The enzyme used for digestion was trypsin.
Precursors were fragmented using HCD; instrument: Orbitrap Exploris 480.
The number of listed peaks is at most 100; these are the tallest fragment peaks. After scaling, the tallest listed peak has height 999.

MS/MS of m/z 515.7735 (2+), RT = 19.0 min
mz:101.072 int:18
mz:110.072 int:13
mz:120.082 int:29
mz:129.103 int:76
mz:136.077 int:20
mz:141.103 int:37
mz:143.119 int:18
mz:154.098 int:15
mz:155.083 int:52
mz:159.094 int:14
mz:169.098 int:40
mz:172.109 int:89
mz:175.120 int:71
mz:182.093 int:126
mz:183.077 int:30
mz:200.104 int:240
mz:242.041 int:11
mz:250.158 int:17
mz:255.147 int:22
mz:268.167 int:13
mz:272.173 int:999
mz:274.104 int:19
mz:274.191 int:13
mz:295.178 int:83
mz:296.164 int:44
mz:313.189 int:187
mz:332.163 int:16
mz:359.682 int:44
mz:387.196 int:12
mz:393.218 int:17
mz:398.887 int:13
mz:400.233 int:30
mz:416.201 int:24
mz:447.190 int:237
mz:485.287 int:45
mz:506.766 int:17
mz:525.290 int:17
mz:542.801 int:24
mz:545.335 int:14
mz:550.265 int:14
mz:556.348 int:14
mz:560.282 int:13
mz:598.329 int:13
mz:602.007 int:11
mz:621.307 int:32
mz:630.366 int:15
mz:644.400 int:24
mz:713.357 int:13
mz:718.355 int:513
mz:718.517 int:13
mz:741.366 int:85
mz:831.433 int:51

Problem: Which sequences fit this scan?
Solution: QAIPAYDPR
Chance of being right: 0.99

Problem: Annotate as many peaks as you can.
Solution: 272.173 y2, 718.355 y6, 200.104 b2, 447.190 internal PAYD, 313.189 b3, 182.093 b2-H2O, 172.109 a2, 741.366 b7-H2O, 295.178 b3-H2O, 175.120 y1, 831.433 y7, 296.164 b3-NH3, 359.682 y6^2, 169.098 internal PA, 141.103 internal PA-CO, 621.307 y5, 183.077 b2-NH3, 255.147 y2-NH3, 136.077 imm Y, 101.072 a1, 506.766 precursor-H2O^2, 393.218 b4-NH3, 332.163 internal PAY, 550.265 y4

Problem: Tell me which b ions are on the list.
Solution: b2 and b3.

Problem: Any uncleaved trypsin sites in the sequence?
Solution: Missed cleavages: none.

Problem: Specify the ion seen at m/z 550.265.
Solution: The annotation at m/z 550.265 is y4, which stands for the last 4 residues (YDPR), charge 1+.